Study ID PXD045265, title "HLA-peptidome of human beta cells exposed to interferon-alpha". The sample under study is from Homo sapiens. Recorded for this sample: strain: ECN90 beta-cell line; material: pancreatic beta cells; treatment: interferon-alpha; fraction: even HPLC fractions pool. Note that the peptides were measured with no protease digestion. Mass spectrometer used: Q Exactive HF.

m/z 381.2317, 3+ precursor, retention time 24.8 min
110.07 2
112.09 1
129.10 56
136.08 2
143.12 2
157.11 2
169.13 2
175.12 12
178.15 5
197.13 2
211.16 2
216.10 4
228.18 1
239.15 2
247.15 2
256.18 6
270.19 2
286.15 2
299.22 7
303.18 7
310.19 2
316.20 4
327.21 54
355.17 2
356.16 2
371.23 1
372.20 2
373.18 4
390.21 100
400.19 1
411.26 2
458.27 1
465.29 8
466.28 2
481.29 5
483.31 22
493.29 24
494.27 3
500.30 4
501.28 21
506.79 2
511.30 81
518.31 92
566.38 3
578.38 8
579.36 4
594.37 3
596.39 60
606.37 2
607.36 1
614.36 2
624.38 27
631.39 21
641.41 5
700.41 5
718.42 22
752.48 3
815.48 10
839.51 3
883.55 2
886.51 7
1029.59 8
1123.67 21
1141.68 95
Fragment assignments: 175.12 = y1 +R, 303.18 = y2 +Q, 390.21 = y3 +S, 518.31 = y4 +K, 631.39 = y5 +L, 316.20 = y5^2, 718.42 = y6 +S, 815.48 = y7 +P, 886.51 = y8 +A, 493.29 = y9^2 +V, 256.18 = b2 +RV, 327.21 = b3 +A, 511.30 = b5 +PS, 624.38 = b6 +L, 752.48 = b7 +K, 839.51 = b8 +S, 157.11 = y1-18, 286.15 = y2-17, 372.20 = y3-18, 373.18 = y3-17, 500.30 = y4-18, 501.28 = y4-17, 614.36 = y5-17, 700.41 = y6-18, 239.15 = b2-17, 310.19 = b3-17, 494.27 = b5-17, 247.15 = b5-18^2, 606.37 = b6-18, 607.36 = b6-17, 411.26 = b8-18^2, 228.18 = a2, 299.22 = a3, 483.31 = a5, 596.39 = a6, 1141.68 = p, 216.10 = int. SQ, 112.09 = R-17 immonium
Potential peptides:
1) RVAPSLKSQR: 0.99
PTMs: none | Mass error: +0.5 ppm | Matched intensity: 82% | Cleavages seen: 9 of 9 | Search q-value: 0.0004 | Source protein: Protein ERGIC-53 (LMAN1, P49257) | Protein positions: 81-90 | Order not fixed by the main ion series: none